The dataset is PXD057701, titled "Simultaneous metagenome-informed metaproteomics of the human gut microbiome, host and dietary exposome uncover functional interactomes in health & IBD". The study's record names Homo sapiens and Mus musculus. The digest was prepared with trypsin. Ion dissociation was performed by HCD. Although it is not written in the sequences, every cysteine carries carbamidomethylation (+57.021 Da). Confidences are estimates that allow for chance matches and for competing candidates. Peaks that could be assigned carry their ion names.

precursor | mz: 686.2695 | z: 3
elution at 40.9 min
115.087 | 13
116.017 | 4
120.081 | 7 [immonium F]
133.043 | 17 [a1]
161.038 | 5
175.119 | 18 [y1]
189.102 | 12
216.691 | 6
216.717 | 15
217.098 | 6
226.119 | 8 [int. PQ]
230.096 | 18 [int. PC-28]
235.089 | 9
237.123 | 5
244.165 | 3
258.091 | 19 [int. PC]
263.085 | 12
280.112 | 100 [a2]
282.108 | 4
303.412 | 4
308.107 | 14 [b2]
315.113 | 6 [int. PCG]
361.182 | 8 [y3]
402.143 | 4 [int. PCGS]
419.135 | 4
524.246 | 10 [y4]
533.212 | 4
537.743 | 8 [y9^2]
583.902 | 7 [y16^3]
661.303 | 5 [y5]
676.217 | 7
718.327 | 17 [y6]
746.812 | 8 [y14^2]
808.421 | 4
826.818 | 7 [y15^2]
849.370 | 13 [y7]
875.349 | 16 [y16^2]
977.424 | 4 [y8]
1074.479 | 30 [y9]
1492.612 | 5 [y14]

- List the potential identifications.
  CFPCGSGGCPQMGHYADR
Probability: 0.99